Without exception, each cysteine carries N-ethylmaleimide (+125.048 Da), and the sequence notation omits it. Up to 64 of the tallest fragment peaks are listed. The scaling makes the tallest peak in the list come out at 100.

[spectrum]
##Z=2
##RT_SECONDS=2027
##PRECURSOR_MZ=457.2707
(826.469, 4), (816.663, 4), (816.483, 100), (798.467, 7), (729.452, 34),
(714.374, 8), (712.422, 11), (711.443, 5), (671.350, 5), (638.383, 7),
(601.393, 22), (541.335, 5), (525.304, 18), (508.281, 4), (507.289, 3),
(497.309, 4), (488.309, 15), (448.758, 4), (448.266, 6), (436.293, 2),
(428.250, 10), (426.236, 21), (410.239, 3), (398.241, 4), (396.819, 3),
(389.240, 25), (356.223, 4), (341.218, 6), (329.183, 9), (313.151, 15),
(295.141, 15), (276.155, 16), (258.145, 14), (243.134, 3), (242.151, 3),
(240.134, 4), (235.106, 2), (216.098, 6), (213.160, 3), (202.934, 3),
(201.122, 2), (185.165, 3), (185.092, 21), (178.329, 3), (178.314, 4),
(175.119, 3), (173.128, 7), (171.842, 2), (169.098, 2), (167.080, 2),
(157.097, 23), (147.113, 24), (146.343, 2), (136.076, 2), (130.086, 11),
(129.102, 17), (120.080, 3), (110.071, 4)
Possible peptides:
  PSQLVIEK | 99%
Molecular formula: C41H72N10O13
Precursor error: -1.3 ppm
Explained intensity: 87%
Cleavages seen: 7 of 7
Precursor neutral mass: 912.527 Da
Specificity: one end was not made by the enzyme
Stretches of unproven order: none
Fragment ions: 129.102: y1-H2O | 130.086: y1-NH3 | 147.113: y1 | 157.097: a2 | 167.080: b2-H2O | 185.092: b2 | 185.165: int LV-CO | 213.160: int LV | 216.098: int SQ | 242.151: int QL | 243.134: int IE | 258.145: y2-H2O | 276.155: y2 | 295.141: b3-H2O | 313.151: b3 | 329.183: int SQL | 341.218: int QLV | 356.223: y6-H2O 2+ | 389.240: y3 | 398.241: a4 | 426.236: b4 | 428.250: int SQLV | 448.266: precursor-H2O 2+ | 448.758: precursor-NH3 2+ | 488.309: y4 | 497.309: a5 | 507.289: b5-H2O | 508.281: b5-NH3 | 525.304: b5 | 601.393: y5 | 638.383: b6 | 711.443: y6-H2O | 712.422: y6-NH3 | 729.452: y6 | 798.467: y7-H2O | 816.483: y7

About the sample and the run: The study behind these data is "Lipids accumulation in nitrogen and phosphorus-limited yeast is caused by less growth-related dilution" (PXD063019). Species listed for the study: Yarrowia lipolytica and Rhodotorula toruloides. Conditions of this sample: strain: IFO0880; material: cells; method: label-free data-dependent acquisition, Orbitrap Fusion Lumos. The proteins were cleaved with trypsin. MS2 fragmentation method: HCD.